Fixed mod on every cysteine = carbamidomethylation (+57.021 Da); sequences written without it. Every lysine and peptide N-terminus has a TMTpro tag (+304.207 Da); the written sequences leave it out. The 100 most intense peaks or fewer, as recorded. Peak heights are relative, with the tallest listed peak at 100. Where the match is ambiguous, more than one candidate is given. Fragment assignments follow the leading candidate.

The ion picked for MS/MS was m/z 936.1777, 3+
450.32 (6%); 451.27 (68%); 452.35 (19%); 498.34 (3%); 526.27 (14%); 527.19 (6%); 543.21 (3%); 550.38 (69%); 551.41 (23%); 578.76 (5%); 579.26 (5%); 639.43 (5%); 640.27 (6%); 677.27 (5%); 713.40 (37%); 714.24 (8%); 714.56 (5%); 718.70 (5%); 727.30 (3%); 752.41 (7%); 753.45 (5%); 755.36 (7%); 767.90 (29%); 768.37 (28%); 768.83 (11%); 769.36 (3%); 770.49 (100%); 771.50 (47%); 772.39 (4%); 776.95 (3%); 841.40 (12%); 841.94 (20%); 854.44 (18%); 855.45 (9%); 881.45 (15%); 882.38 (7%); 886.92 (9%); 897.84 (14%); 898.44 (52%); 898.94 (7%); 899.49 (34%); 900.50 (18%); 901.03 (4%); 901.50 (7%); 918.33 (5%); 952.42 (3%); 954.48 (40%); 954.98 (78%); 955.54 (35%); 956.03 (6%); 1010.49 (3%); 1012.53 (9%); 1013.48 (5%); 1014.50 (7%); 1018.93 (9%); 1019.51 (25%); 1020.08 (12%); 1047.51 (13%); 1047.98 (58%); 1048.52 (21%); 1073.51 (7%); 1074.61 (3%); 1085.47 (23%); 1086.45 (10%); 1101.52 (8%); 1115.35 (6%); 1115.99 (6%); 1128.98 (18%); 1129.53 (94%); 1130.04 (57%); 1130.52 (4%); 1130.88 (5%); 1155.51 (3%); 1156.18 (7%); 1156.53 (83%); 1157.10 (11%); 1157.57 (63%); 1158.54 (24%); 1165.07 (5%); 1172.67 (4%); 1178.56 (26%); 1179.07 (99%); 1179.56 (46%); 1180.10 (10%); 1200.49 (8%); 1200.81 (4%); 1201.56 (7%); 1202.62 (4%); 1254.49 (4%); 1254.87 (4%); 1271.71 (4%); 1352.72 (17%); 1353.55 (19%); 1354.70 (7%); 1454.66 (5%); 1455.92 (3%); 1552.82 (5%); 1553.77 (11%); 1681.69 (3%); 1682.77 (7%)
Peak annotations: 451.27 -> y1; 550.38 -> y2; 713.40 -> y3; 770.49 -> y4; 899.49 -> y5; 450.32 -> y5++; 1012.53 -> y6; 1553.77 -> y11; 755.36 -> b4; 854.44 -> b5; 1014.50 -> b6; 1085.47 -> b7; 1156.53 -> b8; 1352.72 -> b10; 1552.82 -> b12; 776.95 -> b12++; 1681.69 -> b13; 841.40 -> b13++; 898.44 -> b14++; 954.98 -> b15++; 1019.51 -> b16++; 1047.98 -> b17++; 1129.53 -> b18++; 1179.07 -> b19++; 752.41 -> y4-H2O; 881.45 -> y5-H2O; 767.90 -> b12-H2O++; 452.35 -> y1 M+1; 551.41 -> y2 M+1; 714.24 -> y3 M+1; 771.50 -> y4 M+1; 855.45 -> b5 M+1; 882.38 -> y5-H2O M+1; 900.50 -> y5 M+1; 1013.48 -> y6 M+1; 1086.45 -> b7 M+1
Best hit: SYAEVCAAPVTVELIEGYVK (0.99)
Modified residues: only the fixed ones
Elemental formula: C115[13C]14H206N24[15N]4O38S
Calculated monoisotopic mass: 2805.5120 Da
Bonds covered: 15 of 19
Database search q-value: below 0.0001
From protein: Long-chain-fatty-acid--CoA ligase (KY5_2677c, A0A291Q882)
Precursor neutral mass: 2805.511 Da
Residues the ladder does not order: S1-E4, T11-V12

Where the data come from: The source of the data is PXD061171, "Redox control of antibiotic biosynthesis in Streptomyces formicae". The biological source of the sample is Streptomyces formicae. Digestion enzyme: trypsin. Instrument used: Orbitrap Eclipse. Fragmentation used: CID. The fragment scans are low resolution (about ±0.5 m/z).